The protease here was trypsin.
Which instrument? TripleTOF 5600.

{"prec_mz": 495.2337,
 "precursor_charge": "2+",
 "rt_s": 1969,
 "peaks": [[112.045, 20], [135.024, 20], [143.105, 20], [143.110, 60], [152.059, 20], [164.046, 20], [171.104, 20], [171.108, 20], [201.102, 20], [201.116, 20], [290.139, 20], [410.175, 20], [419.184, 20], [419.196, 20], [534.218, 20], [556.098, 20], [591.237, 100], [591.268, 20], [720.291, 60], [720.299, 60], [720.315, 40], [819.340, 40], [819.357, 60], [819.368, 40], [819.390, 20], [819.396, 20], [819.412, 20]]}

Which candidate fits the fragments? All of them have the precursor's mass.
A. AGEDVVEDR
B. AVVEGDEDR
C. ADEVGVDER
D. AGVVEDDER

Choose B, AVVEGDEDR. The matched b and y ions number 1 for A, 6 for B, 1 for C and 2 for D.

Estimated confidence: near certain
Peak labels:
410.175  y7++
419.184  y3
534.218  y4
591.237  y5
720.291  y6
819.340  y7